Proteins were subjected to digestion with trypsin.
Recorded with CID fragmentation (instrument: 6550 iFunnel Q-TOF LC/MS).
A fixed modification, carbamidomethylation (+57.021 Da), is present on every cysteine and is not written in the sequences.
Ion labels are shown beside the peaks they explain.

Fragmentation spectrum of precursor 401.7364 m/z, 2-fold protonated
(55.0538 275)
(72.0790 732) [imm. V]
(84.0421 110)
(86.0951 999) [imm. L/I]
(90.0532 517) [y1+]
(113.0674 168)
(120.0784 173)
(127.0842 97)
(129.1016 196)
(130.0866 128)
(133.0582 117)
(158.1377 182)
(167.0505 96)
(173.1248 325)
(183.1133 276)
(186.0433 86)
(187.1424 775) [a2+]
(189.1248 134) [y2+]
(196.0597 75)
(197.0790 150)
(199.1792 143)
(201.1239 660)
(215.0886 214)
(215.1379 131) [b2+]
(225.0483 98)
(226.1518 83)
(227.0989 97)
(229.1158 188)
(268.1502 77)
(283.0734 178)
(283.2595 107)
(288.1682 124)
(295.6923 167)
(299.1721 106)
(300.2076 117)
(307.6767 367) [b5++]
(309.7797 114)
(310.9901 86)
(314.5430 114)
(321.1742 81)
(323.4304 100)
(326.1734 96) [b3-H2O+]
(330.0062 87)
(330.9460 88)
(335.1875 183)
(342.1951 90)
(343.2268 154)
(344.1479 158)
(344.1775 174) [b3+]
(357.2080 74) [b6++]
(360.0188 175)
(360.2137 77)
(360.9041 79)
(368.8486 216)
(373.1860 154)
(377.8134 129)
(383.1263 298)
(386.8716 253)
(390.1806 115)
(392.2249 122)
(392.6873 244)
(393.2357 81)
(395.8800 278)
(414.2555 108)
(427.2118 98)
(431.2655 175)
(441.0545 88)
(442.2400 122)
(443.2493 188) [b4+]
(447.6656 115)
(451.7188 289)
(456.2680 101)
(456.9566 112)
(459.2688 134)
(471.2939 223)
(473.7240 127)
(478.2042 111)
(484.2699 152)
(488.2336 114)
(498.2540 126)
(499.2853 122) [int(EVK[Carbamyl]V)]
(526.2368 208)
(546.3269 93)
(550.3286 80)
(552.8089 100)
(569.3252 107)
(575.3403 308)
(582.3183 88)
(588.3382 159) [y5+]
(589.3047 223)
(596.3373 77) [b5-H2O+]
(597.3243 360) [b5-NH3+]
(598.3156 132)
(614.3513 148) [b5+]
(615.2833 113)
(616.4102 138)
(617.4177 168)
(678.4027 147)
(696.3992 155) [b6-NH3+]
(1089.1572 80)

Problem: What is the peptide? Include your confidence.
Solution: TIEVK[Carbamyl]VA
Confidence in the match: 0.90

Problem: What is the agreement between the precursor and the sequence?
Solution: Error -1.7 ppm vs. calculated m/z 401.7371.

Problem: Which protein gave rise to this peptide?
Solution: SHSP domain-containing protein (L484_003775, W9RBL0, Morus notabilis), residues 155 to 161 (other genes whose proteins hold it: 1).